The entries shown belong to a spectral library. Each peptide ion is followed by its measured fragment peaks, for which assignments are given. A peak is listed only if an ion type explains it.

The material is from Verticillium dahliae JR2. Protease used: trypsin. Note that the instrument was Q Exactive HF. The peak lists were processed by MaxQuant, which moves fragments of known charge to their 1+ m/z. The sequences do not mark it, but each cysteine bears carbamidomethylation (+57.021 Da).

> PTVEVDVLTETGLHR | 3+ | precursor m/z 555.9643
171.113[210] a2
173.129[123] int(TV-CO)
175.119[318] y1
181.097[181] b2-H2O
183.113[55] int(TV-H2O)
187.108[45] int(VD-CO)
187.144[32] int(LT-CO)
197.128[69] int(LT-H2O)
199.108[166] b2
201.123[174] int(TV)
203.103[91] int(TE-CO)
211.108[38] int(VE-H2O)
213.087[35] int(TE-H2O)
215.103[62] int(VD)
215.138[50] int(LT)
229.118[158] int(VE)
231.097[90] int(TE)
280.165[156] b3-H2O
295.152[54] y2-NH3
298.176[86] b3
312.179[152] y2
314.170[45] int(VDV)
326.134[75] int(EVD-H2O)
328.186[53] int(VEV)
330.165[73] int(TVE)
344.144[92] int(EVD)
399.223[30] a4
409.211[47] b4-H2O
425.260[88] y3
427.218[292] b4
443.212[170] int(VEVD)
482.283[441] y4
508.278[51] b5-H2O
526.290[167] b5
565.320[61] y5-H2O
566.307[39] y5-NH3
583.331[786] y5
623.305[163] b6-H2O
641.314[745] b6
694.362[225] y6-H2O
712.375[589] y6
722.372[105] b7-H2O
740.382[246] b7
795.405[178] y7-H2O
813.421[1000] y7
853.463[29] b8
908.495[117] y8-H2O
926.504[310] y8
936.501[56] b9-H2O
1025.576[68] y9
1122.587[36] y10-H2O
1140.599[99] y10
1239.665[48] y11
Confidence: 0.99

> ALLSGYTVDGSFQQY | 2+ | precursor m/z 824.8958
120.081[839] imm(F)
136.076[435] imm(Y)
157.134[555] a2
173.128[112] int(LS-CO)
182.081[458] y1
185.128[569] b2
201.123[204] int(LS)
207.113[74] int(SF-CO)
235.108[40] int(SF)
242.077[98] int(DGS-H2O)
257.124[206] int(QQ)
260.087[109] int(DGS)
276.134[415] int(FQ)
292.129[1000] y2-H2O
293.111[774] y2-NH3
298.213[183] b3
308.124[82] int(SGY)
310.140[298] y2
367.233[77] b4-H2O
385.244[100] b4
420.187[236] y3-H2O
442.266[68] b5
568.238[57] y4-NH3
577.332[75] a6
605.335[56] b6
688.368[86] b7-H2O
706.382[48] b7
787.434[81] b8-H2O
Confidence: 0.99